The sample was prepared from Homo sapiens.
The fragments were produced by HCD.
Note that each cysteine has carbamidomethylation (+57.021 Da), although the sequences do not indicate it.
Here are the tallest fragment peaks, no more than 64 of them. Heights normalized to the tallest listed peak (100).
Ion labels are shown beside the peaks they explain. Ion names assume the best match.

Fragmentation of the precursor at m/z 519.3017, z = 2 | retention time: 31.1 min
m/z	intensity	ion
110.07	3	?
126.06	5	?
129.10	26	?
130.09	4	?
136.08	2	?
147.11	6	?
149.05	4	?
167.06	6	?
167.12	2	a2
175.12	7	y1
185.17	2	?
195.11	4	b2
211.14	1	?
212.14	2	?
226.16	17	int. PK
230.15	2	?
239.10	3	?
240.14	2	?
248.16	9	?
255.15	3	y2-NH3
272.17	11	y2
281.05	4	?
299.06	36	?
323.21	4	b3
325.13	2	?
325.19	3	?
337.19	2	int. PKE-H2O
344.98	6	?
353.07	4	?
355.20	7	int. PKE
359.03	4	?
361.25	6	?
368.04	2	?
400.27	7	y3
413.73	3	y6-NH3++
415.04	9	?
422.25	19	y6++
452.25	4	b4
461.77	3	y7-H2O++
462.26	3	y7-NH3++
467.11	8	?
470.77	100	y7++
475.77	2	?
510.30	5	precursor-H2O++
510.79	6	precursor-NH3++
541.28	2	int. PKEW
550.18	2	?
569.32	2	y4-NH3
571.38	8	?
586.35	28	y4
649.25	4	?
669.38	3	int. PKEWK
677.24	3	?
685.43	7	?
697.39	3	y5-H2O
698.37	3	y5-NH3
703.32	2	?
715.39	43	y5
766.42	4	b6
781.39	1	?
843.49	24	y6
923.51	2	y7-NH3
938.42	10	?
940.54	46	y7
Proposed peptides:
#1 PPKEWKPR | confident, 99%
Modified residues: none; Matched intensity: 65%; Bond coverage: 7 of 7; Order taken from the database: none